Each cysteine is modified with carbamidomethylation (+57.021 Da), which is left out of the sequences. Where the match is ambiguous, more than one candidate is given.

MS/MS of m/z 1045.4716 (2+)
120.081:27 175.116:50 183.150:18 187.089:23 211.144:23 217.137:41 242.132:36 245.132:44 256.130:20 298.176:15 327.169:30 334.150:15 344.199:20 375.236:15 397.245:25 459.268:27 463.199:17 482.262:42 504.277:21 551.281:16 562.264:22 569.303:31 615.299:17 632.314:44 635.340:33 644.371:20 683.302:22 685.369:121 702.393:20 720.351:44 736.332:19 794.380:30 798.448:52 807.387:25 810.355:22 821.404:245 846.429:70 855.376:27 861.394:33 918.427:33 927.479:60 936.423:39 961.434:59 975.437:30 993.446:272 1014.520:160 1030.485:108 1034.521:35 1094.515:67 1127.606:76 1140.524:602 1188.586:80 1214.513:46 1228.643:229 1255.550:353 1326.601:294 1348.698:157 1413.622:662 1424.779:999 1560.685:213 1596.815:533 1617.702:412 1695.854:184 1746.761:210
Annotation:
- y1 +R, 175.116
- y3 +LS, 375.236
- y4 +E, 504.277
- y6 +SE, 720.351
- y7 +T, 821.404
- y8 +D, 936.423
- y9 +G, 993.446
- y10 +F, 1140.524
- y11 +D, 1255.550
- y12 +A, 1326.601
- y13 +S, 1413.622
- y14 +F, 1560.685
- y15 +G, 1617.702
- y16 +E, 1746.761
- b2 +ML, 245.132
- b3 +V, 344.199
- y5-H2O, 615.299
- y8-H2O, 918.427
- y9-H2O, 975.437
- a2, 217.137
- imm F, 120.081
Peptide: MLVEGFSADFGDTSEELSR
Certainty: secure, 99%
Precursor mass error: -1.1 ppm
Intensity explained: 50%
Backbone bonds with an ion: 15 of 18

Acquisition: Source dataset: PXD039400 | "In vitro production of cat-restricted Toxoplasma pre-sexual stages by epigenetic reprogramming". Species listed for the study: Homo sapiens and Toxoplasma gondii RH. Experimental condition: strain: RH AP2XII-1 mAID / AP2XI-2 mAID; material: infected human foreskin fibroblast cells; genotype: AP2XII-1 and AP2XI-2 conditional double knockdown (auxin-inducible degron); treatment: indole-3-acetic acid (AP2 depletion); time: 48 h; medium: DMEM with 10% fetal bovine serum. The peptides come from proteins digested with trypsin. Instrument of acquisition: Q Exactive HF.